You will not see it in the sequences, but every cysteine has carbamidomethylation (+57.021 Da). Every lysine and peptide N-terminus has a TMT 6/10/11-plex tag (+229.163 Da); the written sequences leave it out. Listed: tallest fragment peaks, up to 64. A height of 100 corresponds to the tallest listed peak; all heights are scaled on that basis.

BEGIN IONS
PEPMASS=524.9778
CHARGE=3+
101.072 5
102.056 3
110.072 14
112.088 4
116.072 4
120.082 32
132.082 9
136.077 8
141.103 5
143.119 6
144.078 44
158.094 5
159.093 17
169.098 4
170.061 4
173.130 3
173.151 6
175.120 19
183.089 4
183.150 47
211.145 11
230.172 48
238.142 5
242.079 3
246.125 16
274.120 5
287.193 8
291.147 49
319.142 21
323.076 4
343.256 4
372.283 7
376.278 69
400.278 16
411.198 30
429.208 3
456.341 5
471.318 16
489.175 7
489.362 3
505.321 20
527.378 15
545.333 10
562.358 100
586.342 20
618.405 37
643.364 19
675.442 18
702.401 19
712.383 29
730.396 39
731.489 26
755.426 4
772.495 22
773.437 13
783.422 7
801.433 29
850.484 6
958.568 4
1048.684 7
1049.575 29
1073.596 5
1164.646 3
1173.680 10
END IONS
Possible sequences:
#1 GIADGSAPIWK (confidence 0.99)
Modifications: only the fixed ones
Monoisotopic mass: 1571.9077 Da
Mass error: +2.4 ppm
Bond coverage: 10 of 10
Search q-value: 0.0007
Protein match: ABC-type transporter, periplasmic component (H16_A0935, Q0KD40)
Residues: 332-342
Taxon: Cupriavidus necator
Precursor neutral mass: 1571.912 Da
Order taken from the database: none
Explained peaks: 562.358 y2 | 376.278 y1 | 230.172 cleaved tag | 183.150 PI-28 internal | 730.396 b6 | 712.383 b6-18 | 801.433 b7 | 772.495 y4 | 586.342 b4 | 643.364 b5 | 702.401 a6 | 675.442 y3 | 159.093 Imm-W | 400.278 b2 | 471.318 b3 | 773.437 a7 | 211.145 PI internal | 545.333 y2-17 | 287.193 b1 | 783.422 b7-18 | 372.283 a2 | 141.103 AP-28 internal | 169.098 AP internal

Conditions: Sample species: Cupriavidus necator H16. Conditions of this sample: strain: H16; material: cells. Protease for the digest: trypsin. MS used: Q Exactive. Where isotope peaks gave a fragment's charge, it was converted to its singly charged m/z.